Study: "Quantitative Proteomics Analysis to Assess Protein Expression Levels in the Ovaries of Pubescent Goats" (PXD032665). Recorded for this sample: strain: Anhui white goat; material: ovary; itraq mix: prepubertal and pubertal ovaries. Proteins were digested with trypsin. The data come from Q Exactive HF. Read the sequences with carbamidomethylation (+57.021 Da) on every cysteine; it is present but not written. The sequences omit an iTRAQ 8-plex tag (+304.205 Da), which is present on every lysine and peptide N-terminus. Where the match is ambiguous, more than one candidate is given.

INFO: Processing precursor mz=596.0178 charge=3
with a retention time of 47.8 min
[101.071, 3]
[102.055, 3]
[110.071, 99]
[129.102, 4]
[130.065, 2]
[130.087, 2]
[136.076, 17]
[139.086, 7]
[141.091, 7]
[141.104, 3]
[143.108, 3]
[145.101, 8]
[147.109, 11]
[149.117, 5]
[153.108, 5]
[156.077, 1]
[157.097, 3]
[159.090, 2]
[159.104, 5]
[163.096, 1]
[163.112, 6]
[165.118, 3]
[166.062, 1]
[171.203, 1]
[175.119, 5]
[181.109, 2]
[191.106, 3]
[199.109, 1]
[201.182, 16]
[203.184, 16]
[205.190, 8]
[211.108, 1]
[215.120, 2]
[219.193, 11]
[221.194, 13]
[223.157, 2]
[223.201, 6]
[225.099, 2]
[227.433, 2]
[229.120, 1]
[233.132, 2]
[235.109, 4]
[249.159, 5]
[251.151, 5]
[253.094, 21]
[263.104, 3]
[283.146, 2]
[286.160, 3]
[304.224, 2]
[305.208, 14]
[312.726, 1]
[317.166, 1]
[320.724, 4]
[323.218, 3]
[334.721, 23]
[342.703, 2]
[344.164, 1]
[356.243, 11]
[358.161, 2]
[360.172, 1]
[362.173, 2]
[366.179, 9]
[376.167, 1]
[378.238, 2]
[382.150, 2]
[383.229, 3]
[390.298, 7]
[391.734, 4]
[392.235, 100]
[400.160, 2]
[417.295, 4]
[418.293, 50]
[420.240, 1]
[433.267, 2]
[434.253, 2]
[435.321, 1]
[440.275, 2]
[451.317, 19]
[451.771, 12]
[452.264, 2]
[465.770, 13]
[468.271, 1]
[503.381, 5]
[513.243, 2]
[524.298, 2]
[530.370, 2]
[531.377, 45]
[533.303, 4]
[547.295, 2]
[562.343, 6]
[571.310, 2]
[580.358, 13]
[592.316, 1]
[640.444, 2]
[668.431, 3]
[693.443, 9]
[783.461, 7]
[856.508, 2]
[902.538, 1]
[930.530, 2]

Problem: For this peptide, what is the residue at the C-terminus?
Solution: Lysine [K].

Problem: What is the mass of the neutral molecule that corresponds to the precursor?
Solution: Subtract 1.00728 from the m/z and multiply the result by 3: 1785.032 Da.

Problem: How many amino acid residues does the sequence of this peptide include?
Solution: Residue count: 9.

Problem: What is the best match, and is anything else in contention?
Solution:
1) ILHDFYIEK: confident

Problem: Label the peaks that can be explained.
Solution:
m/z 102.055: imm. E
m/z 110.071: imm. H
m/z 136.076: imm. Y
m/z 225.099: internal-HD-CO
m/z 251.151: internal-LH
m/z 253.094: internal-HD
m/z 305.208: cleaved tag
m/z 334.721: b3(2+)
m/z 383.229: b4-H2O(2+)
m/z 390.298: a1
m/z 392.235: b4(2+)
m/z 400.160: internal-HDF
m/z 418.293: b1
m/z 420.240: y4-NH3(2+)
m/z 451.317: y1
m/z 465.770: b5(2+)
m/z 503.381: a2
m/z 513.243: internal-LHDF
m/z 531.377: b2
m/z 547.295: b6(2+)
m/z 562.343: y2-H2O
m/z 580.358: y2
m/z 640.444: a3
m/z 668.431: b3
m/z 693.443: y3
m/z 783.461: b4
m/z 856.508: y4
m/z 902.538: a5
m/z 930.530: b5